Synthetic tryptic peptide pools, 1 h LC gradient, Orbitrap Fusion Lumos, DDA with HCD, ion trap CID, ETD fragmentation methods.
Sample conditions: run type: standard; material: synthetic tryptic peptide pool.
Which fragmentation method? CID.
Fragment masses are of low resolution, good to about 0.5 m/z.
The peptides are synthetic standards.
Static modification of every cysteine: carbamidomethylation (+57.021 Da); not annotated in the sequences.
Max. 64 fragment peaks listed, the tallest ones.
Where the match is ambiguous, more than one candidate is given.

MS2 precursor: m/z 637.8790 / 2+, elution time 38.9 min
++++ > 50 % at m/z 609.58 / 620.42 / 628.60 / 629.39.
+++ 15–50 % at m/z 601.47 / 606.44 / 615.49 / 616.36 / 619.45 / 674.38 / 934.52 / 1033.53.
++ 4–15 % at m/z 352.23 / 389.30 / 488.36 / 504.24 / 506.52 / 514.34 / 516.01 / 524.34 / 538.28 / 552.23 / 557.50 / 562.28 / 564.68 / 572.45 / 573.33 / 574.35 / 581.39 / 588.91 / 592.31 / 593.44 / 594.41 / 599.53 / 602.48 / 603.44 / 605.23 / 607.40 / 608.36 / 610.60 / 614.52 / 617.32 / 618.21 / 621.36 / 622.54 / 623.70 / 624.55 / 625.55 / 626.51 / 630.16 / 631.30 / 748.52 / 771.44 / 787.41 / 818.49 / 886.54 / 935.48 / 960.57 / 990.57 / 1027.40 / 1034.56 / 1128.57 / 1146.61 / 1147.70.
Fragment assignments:
mz,ion
389.30,y4+
504.24,y5+
617.32,y6+
674.38,y7+
787.41,y8+
934.52,y9+
1033.53,y10+
1146.61,y11+
488.36,b4+
601.47,b5+
771.44,b7+
886.54,b8+
628.60,precursor-H2O++
602.48,b5+ M+1
935.48,y9+ M+1
1034.56,y10+ M+1
1147.70,y11+ M+1
Ranking:
- KLVFLGLDNAGK	0.99
Formula: C59H99N15O16
Calculated monoisotopic mass: 1273.7394 Da
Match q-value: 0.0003
Precursor neutral mass: 1273.743 Da
Termini: one end was not made by the enzyme